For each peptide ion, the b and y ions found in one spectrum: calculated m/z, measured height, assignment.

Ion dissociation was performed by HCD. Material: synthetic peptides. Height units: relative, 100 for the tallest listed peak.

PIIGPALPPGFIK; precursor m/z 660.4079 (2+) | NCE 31
147.113 [8] <y1>
211.144 [77] <b2>
260.197 [4] <y2>
324.228 [16] <b3>
381.250 [12] <b4>
407.265 [2] <y3>
464.287 [1] <y4>
470.287 [11] <y9²⁺>
498.797 [2] <y10²⁺>
549.340 [6] <b6>
555.340 [2] <y11²⁺>
561.340 [6] <y5>
658.392 [100] <y6>
662.424 [9] <b7>
771.476 [10] <y7>
842.513 [4] <y8>
913.551 [2] <b10>
939.566 [30] <y9>
996.588 [47] <y10>
1060.619 [3] <b11>
1109.672 [34] <y11>
1173.703 [1] <b12>
1222.756 [2] <y12>

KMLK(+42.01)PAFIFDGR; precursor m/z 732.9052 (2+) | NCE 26
232.140 [22] <y2>
260.143 [3] <b2>
373.227 [5] <b3>
461.743 [2] <y8²⁺>
494.236 [2] <y4>
543.332 [34] <b4>
546.795 [6] <y9²⁺>
603.338 [4] <y10²⁺>
607.320 [3] <y5>
668.858 [5] <y11²⁺>
711.422 [2] <b6>
754.388 [3] <y6>
825.425 [3] <y7>
858.491 [2] <b7>
922.478 [100] <y8>
971.575 [2] <b8>
1092.584 [13] <y9>
1205.668 [19] <y10>
1233.670 [16] <b10>
1336.708 [12] <y11>

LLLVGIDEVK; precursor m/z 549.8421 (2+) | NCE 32
147.113 [4] <y1>
227.175 [100] <b2>
246.181 [9] <y2>
340.259 [26] <b3>
375.224 [6] <y3>
380.216 [1] <y7²⁺>
436.758 [1] <y8²⁺>
439.328 [2] <b4>
490.251 [11] <y4>
603.335 [6] <y5>
660.356 [85] <y6>
759.425 [64] <y7>
872.509 [85] <y8>
985.593 [10] <y9>